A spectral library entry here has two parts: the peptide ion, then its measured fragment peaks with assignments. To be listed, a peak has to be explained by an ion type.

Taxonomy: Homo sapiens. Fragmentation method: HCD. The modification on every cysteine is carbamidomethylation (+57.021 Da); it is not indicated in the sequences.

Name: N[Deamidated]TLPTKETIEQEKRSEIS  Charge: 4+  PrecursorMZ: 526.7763
592.312=100.0 (y15^3+)
839.439=34.7 (y14^2+)
189.087=34.4 (a2)
788.915=27.5 (y13^2+)
217.082=25.7 (b2)
630.007=24.3 (y16^3+)
724.863=22.8 (y12^2+)
199.072=17.0 (b2-18)
586.308=14.9 (b15^3+)
312.156=14.1 (b3-18)
557.298=12.3 (b14^3+)
835.444=11.9 (b14^2+)
171.113=11.4 (int. PT-28)
559.961=11.2 (y14^3+)
187.144=11.0 (int. TL-28)
660.346=9.4 (y11^2+)
887.969=8.4 (y15^2+)
215.139=8.1 (int. TL)
199.108=7.8 (int. PT)
715.863=7.3 (y12-18^2+)
197.129=6.7 (int. TL-18)
1105.551=6.2 (y9)
976.508=5.9 (y8)
830.926=5.7 (y14-17^2+)
456.250=5.6 (int. PTKE)
230.150=5.1 (int. TK)
553.279=5.0 (y9^2+)
719.407=4.9 (y6)
609.820=2.9 (y10^2+)
848.445=2.9 (y7)
211.143=2.7 (int. LP)
591.313=2.6 (y5)
544.274=2.6 (y9-18^2+)
How sure: 99%